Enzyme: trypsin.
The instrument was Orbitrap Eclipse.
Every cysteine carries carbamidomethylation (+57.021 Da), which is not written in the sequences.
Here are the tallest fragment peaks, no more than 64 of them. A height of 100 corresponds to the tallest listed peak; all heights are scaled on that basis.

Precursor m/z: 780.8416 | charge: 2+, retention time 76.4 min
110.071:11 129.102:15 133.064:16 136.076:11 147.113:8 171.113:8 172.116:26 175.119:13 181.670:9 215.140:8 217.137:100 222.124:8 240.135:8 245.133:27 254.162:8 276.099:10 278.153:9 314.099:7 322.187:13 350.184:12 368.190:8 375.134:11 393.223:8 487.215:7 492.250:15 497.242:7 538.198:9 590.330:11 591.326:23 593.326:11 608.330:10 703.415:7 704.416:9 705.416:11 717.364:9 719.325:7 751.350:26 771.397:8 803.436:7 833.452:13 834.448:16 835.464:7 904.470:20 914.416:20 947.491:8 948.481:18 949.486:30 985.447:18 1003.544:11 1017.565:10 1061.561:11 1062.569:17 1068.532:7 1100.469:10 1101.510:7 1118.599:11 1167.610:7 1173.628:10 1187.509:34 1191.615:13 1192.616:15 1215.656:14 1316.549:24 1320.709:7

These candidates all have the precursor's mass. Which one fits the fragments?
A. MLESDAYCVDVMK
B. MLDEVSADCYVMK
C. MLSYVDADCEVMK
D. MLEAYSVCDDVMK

Choose A, MLESDAYCVDVMK. Matching b and y ions: 11 for A, 5 for B, 4 for C and 6 for D.

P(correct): 0.99
Identified fragments: {"y_1": 147.113, "y_2": 278.153, "y_4": 492.250, "y_5": 591.326, "y_6": 751.350, "y_7": 914.416, "y_8": 985.447, "y_9": 1100.469, "y_10": 1187.509, "y_11": 1316.549, "b_2": 245.133, "y_1-H2O": 129.102, "a_2": 217.137, "int CVD": 375.134, "int YCVD": 538.198, "Y immonium": 136.076}